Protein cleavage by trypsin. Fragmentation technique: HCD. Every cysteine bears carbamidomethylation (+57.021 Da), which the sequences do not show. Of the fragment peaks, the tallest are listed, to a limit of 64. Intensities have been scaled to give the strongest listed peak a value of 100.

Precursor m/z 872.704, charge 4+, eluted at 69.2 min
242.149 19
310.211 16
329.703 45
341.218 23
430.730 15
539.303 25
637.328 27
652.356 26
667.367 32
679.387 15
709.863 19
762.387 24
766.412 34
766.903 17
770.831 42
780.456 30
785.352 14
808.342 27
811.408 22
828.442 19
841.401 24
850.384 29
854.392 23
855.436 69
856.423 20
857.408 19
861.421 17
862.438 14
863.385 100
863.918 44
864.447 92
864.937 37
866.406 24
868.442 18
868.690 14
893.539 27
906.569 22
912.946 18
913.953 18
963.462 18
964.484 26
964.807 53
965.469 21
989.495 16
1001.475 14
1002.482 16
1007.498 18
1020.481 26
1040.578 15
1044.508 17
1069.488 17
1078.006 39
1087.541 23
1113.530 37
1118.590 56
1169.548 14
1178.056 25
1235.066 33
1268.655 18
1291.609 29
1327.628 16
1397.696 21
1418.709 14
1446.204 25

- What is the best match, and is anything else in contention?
  1. VQLQKPLVLNEADNTDWHLLQGDSDVRVER, probability 99%

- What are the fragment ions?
  310.211 → internal PLV
329.703 → y5²⁺
341.218 → b3
430.730 → y7²⁺
637.328 → y11²⁺
762.387 → y13²⁺
855.436 → y14²⁺
861.421 → y22³⁺
868.442 → parent-NH3⁴⁺
868.690 → parent-NH3⁴⁺ 13C
906.569 → b8
912.946 → y15²⁺
963.462 → y16²⁺
964.484 → y25³⁺
1020.481 → y17²⁺
1069.488 → y18-NH3²⁺
1078.006 → y18²⁺
1087.541 → y28³⁺
1113.530 → y19²⁺
1169.548 → y20-NH3²⁺
1178.056 → y20²⁺
1235.066 → y21²⁺
1291.609 → y22²⁺
1397.696 → y24²⁺
1446.204 → y25²⁺

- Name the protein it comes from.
  Kunitz-type protease inhibitor 1 (Spint1, Q9R097), residues 167 to 196.

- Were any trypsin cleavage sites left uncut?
  1 missed: after R27.